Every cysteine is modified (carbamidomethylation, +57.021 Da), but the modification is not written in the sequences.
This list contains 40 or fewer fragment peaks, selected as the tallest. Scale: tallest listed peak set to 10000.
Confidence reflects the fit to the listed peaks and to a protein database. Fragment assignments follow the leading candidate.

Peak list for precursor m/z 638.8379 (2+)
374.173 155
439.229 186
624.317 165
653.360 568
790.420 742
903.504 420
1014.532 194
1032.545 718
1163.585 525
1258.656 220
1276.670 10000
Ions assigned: y3 +TYR at 439.229, y4 +K[+86.0368] at 653.360, y5 +H at 790.420, y6 +L at 903.504, y7 +E at 1032.545, y8 +M at 1163.585, b3 +IME at 374.173, b5 +LH at 624.317, y7-18 at 1014.532, prec at 1276.670
Top hit: IMELHK[+86.0368]TYR [90%]
PTMs: hydroxyisobutyrylation on K6; Chemical formula: C57H93N15O16S; Error: -2.6 ppm; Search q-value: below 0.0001; From protein: Band 4.1-like protein 1 (Epb41l1, Q9Z2H5); Protein positions: 254-262; Precursor neutral mass: 1275.661 Da; Order taken from the database: T7-R9

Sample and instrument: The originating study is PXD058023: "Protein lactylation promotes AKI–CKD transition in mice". Species: Mus musculus. Sample conditions: material: kidney. Digestion was done with trypsin. What were the spectra measured on? timsTOF Pro. Charge deconvolution was applied to those fragments whose charge was readable.